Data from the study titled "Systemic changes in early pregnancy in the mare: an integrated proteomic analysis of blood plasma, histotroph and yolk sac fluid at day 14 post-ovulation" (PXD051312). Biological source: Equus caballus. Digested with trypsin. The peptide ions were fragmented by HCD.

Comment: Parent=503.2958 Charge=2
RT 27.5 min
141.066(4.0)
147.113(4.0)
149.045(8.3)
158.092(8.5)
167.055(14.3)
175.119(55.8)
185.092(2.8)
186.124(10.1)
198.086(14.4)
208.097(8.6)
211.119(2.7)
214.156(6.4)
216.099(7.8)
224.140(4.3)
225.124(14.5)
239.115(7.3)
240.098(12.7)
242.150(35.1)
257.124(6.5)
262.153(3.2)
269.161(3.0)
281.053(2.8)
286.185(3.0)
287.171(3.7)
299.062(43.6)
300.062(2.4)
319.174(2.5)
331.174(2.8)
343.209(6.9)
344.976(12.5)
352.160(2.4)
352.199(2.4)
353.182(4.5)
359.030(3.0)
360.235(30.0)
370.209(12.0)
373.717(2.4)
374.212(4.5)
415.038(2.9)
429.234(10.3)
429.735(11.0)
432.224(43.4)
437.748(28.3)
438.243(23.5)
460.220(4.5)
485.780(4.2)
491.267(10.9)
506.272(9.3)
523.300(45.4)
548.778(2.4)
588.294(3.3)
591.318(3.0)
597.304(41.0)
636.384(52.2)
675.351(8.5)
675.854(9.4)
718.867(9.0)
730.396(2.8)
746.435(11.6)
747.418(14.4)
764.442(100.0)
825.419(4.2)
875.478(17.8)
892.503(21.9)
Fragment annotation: {"158.092": "y1-NH3", "175.119": "y1", "186.124": "GK internal", "214.156": "a2", "224.140": "b2-H2O", "225.124": "b2-NH3", "242.150": "b2", "257.124": "QQ internal", "262.153": "y4²⁺", "286.185": "y2-NH3", "343.209": "y3-NH3", "352.199": "b3-H2O", "353.182": "b3-NH3", "360.235": "y3", "370.209": "b3", "374.212": "y6-NH3²⁺", "438.243": "y7-NH3²⁺", "506.272": "y4-NH3", "523.300": "y4", "636.384": "y5", "747.418": "y6-NH3", "764.442": "y6", "875.478": "y7-NH3", "892.503": "y7"}
Sequence: IQQLYGKR (0.99)
Formula: C45H76N14O12
Matched intensity: 56%
Protein match: Matrix metallopeptidase 26 (MMP26, A0A3Q2I1S9)
Location: 248-255
Observed mass: 1004.577 Da